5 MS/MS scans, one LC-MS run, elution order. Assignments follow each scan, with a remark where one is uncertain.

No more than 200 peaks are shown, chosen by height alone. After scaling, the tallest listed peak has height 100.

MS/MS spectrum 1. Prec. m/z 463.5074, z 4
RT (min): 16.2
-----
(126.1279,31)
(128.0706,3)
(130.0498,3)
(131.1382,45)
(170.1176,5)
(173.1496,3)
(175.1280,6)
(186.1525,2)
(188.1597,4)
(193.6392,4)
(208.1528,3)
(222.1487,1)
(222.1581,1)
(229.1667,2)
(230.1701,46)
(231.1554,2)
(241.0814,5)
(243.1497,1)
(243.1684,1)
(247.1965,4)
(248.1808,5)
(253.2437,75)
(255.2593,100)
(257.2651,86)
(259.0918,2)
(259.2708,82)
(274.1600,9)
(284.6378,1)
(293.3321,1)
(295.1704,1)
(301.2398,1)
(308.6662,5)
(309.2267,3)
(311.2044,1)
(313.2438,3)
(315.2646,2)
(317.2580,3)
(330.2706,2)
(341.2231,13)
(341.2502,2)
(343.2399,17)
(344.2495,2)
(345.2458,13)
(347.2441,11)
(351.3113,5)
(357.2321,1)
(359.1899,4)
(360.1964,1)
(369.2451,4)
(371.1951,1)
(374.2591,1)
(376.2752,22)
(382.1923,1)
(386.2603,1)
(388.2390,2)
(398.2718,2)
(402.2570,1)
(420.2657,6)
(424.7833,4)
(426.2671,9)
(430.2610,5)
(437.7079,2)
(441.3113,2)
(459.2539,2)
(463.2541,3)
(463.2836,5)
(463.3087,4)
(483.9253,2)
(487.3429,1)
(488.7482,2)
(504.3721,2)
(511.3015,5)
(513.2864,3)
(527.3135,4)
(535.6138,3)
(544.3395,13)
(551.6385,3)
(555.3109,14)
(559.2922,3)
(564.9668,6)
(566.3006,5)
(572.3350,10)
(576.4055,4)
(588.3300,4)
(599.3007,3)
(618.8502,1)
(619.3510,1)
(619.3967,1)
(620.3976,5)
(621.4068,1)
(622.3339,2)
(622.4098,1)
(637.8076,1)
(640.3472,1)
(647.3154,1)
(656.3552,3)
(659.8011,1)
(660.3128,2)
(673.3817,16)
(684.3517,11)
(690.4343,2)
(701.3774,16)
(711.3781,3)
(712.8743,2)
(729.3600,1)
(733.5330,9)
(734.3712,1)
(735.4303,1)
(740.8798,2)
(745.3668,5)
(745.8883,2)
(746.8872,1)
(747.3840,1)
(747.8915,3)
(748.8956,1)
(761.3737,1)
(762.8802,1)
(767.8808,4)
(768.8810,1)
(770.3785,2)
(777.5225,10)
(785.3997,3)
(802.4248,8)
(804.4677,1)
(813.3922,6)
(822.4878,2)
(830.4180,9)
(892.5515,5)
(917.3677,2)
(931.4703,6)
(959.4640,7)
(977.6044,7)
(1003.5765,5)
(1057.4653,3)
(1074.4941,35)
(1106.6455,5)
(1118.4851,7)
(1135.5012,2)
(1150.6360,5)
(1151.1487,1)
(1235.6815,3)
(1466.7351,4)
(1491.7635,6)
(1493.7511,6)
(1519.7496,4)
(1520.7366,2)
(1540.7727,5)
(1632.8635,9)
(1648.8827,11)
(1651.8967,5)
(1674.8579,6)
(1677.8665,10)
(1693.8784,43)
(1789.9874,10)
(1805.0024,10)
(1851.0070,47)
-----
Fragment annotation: -
Leading candidate: none found
Measured neutral mass: 1850.000 Da

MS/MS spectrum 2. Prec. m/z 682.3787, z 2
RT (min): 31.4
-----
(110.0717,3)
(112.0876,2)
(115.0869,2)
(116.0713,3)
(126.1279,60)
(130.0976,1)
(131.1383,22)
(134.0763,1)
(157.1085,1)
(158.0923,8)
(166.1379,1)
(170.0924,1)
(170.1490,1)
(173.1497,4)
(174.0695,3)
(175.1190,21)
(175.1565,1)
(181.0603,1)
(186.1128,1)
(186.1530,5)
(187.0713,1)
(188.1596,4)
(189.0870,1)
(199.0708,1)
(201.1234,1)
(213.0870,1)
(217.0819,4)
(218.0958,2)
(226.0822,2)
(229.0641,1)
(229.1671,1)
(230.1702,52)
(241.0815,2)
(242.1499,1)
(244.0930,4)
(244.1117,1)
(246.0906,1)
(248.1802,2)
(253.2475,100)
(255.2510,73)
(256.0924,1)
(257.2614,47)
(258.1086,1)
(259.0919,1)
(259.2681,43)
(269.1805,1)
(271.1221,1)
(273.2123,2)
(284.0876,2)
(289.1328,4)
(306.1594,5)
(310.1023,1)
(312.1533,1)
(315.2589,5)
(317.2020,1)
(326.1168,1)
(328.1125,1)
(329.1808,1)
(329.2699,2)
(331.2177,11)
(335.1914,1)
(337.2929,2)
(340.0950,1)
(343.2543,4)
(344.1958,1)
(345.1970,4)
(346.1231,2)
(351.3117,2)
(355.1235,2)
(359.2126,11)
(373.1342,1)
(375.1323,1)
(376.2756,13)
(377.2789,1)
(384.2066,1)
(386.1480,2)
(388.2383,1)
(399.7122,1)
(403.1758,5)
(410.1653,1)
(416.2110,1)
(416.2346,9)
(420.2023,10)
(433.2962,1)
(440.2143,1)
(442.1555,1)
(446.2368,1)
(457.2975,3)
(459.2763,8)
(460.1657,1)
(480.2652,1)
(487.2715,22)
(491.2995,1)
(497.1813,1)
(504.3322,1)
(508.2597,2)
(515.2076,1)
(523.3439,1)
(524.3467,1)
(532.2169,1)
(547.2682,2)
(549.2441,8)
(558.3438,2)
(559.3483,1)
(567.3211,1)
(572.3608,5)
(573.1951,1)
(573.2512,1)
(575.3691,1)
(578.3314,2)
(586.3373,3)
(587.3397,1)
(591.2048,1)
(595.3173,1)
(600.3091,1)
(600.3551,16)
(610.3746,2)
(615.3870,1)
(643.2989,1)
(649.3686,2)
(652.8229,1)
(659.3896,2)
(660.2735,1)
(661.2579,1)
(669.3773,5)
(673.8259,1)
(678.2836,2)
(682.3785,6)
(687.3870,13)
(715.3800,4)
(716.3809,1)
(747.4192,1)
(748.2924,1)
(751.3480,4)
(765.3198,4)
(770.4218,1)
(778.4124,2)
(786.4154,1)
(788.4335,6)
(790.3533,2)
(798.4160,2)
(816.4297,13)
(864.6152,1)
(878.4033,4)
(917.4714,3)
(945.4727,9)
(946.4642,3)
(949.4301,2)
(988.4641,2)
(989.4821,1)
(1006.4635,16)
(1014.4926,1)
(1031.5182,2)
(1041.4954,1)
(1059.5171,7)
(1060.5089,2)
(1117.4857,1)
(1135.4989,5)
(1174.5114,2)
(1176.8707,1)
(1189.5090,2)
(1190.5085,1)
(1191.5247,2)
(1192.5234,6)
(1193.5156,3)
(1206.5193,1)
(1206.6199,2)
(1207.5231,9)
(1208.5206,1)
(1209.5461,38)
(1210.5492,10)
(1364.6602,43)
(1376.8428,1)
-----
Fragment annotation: 376.2756 is y1 +K[TMT6plex], 491.2995 is y2 +D, 578.3314 is y3 +S, 649.3686 is y4 +A, 778.4124 is y5 +E, 343.2543 is b1 +[TMT6plex]-I, 457.2975 is b2 +N, 586.3373 is b3 +E, 715.3800 is b4 +E, 786.4154 is b5 +A, 988.4641 is b7 +SD, 315.2589 is a1, 558.3438 is a3, 682.3785 is precursor(2+), 230.1702 is intact tag, 126.1279 is tag reporter, 131.1383 is tag reporter, 377.2789 is y1+i, 559.3483 is a3+i, 587.3397 is b3+i, 716.3809 is b4+i
Leading candidate: [TMT6plex]-INEEASDK[TMT6plex] (85%) or none of these (15%)
Explained intensity: 20%; Taxon: Pisum sativum; Measured neutral mass: 1362.743 Da; Stretches of unproven order: none
Further peaks fit a co-eluting peptide: [TMT6plex]-EGALSEENMR (2+), giving 175.1190 is y1, 306.1594 is y2, 416.2346 is b2, 420.2023 is y3, 487.2715 is b3, 549.2441 is y4, 600.3551 is b4, 678.2836 is y5, 687.3870 is b5, 765.3198 is y6, 816.4297 is b6, 878.4033 is y7, 945.4727 is b7, 1006.4635 is y9, 1059.5171 is b8

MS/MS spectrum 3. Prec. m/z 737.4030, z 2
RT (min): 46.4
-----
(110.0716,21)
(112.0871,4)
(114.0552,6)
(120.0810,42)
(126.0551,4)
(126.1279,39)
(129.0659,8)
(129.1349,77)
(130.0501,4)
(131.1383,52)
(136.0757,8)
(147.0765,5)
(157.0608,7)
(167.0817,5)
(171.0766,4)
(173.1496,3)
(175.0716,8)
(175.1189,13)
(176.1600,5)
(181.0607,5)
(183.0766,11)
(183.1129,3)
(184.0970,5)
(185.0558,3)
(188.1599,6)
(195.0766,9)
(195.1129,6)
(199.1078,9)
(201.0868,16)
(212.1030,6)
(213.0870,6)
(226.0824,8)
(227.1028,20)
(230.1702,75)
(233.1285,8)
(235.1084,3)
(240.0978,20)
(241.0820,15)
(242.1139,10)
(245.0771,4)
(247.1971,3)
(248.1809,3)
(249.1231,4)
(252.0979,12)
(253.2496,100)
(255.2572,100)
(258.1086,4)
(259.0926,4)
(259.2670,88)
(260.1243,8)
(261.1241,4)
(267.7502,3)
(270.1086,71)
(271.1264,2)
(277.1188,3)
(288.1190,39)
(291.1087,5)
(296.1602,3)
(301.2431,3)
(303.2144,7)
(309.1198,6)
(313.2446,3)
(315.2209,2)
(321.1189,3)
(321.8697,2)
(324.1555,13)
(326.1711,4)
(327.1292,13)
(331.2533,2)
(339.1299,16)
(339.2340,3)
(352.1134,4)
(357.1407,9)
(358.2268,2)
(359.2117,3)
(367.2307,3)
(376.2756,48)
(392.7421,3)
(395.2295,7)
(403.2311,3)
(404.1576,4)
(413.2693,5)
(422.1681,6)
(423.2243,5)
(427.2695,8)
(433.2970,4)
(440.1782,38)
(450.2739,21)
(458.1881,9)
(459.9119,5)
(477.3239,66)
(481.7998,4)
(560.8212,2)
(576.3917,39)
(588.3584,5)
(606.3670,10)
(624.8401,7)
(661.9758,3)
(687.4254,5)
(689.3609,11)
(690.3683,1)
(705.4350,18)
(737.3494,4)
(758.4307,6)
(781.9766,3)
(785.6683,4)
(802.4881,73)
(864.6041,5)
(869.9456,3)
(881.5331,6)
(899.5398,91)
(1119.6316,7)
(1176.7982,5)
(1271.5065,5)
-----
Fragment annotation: 376.2756 is y1 +K[TMT6plex], 477.3239 is y2 +T, 576.3917 is y3 +V, 705.4350 is y4 +E, 802.4881 is y5 +P, 899.5398 is y6 +P, 450.2739 is y6(2+), 114.0552 is b1 +[Acetyl]-A, 201.0868 is b2 +S, 288.1190 is b3 +S, 687.4254 is y4-H2O, 881.5331 is y6-H2O, 183.0766 is b2-H2O, 270.1086 is b3-H2O, 357.1407 is b4-H2O, 458.1881 is b5-H2O, 260.1243 is a3, 324.1555 is int PPE, 326.1711 is int PEV, 395.2295 is int TVPP, 423.2243 is int VPPE, 230.1702 is intact tag, 126.1279 is tag reporter, 129.1349 is tag reporter, 131.1383 is tag reporter
Leading candidate: [Acetyl]-ASSSTVPPEVTK[TMT6plex] (99%)
Explained intensity: 49%; Taxon: Pisum sativum; Measured neutral mass: 1472.791 Da; Stretches of unproven order: S4-V6

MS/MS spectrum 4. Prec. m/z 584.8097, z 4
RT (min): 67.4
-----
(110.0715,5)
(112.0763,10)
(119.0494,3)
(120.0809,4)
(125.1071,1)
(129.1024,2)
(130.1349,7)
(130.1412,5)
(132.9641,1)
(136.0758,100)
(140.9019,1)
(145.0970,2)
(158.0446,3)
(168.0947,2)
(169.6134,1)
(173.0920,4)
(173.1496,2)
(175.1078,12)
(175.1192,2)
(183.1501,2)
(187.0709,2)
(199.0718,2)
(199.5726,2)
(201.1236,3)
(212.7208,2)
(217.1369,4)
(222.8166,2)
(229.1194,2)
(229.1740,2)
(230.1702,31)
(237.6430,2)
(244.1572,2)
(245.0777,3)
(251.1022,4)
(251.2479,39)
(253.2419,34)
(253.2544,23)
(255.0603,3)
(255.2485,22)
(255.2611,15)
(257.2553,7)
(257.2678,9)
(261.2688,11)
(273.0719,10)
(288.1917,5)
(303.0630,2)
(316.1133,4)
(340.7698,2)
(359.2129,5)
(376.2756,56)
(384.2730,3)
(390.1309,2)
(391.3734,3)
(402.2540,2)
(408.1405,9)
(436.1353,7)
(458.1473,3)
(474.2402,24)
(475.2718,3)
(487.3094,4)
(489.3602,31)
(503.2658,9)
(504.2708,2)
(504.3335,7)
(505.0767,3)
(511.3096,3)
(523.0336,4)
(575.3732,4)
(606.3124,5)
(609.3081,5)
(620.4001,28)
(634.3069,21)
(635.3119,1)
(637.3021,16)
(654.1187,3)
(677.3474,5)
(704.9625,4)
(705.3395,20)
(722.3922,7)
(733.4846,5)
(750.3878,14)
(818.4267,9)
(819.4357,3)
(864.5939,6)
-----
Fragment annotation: 376.2756 is y1 +K[TMT6plex], 504.3335 is y2 +Q, 575.3732 is y3 +A, 288.1917 is y3(2+), 359.2129 is b1 +[TMT6plex]-E, 503.2658 is b3 +SG, 634.3069 is b4 +M, 705.3395 is b5 +A, 818.4267 is b6 +L, 487.3094 is y2-NH3, 244.1572 is y2-NH3(2+), 475.2718 is a3, 606.3124 is a4, 677.3474 is a5, 230.1702 is intact tag, 130.1349 is tag reporter, 130.1412 is tag reporter, 504.2708 is b3+i, 635.3119 is b4+i, 819.4357 is b6+i
Leading candidate: [TMT6plex]-ESGMALITAEDLDDAAQK[TMT6plex] (90%)
Explained intensity: 27%; Taxon: Pisum sativum; Measured neutral mass: 2335.210 Da; Stretches of unproven order: S2-G3, I7-A15

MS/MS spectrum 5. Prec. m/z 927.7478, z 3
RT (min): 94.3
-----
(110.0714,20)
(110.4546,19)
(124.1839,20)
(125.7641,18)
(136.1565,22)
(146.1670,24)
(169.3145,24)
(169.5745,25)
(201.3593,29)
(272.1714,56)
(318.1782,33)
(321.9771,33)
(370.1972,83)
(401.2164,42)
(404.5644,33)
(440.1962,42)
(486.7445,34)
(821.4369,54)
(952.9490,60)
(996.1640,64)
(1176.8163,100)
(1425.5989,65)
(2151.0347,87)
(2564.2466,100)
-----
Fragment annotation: -
Leading candidate: no peptide assigned
Measured neutral mass: 2780.222 Da

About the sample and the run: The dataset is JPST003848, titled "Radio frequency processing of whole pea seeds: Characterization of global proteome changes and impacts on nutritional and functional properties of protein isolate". Biological source: Lathyrus oleraceus subsp. oleraceus. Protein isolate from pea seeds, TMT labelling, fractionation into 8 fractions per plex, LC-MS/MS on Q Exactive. Conditions of this sample: material: seed protein isolate. Digestion of the proteins employed trypsin. Data were collected on Q Exactive.